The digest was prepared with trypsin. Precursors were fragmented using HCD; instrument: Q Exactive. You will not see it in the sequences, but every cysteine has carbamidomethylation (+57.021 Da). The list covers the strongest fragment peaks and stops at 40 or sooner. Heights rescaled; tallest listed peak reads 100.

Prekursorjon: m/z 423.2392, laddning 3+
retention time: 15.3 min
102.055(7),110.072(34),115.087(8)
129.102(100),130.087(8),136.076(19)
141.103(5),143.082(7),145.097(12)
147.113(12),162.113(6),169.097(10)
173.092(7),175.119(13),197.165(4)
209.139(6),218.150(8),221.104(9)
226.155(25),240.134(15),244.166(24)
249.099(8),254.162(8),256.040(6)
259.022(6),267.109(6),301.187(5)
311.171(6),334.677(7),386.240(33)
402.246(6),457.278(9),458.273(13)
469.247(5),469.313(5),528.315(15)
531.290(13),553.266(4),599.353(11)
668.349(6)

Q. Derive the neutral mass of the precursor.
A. The value is 1266.696 Da, the product of (m/z − 1.00728) and 3.

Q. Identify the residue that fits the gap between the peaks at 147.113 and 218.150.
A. Taking the difference yields 71.037, in agreement with alanine (A), residue mass 71.037.

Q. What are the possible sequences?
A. PKPSSATAAAPAAK
Estimated confidence: 99%

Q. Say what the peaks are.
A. y(1)-H2O = 129.102, y(1)-NH3 = 130.087, y(3)++ = 145.097, y(1) = 147.113, y(2) = 218.150, b(2) = 226.155, b(5)-H2O++ = 240.134, internal-AAAP = 311.171, y(4) = 386.240, y(5) = 457.278, y(6) = 528.315, y(7) = 599.353

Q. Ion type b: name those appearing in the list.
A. b2.

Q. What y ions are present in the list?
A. y1, y2, y3, y4, y5, y6 and y7.

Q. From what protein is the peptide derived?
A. Uncharacterized protein (BOX15_Mlig008845g1, A0A267G3V2), residues 517 to 530; the same sequence is also encoded elsewhere (other genes: 3).

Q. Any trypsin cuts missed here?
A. There are none.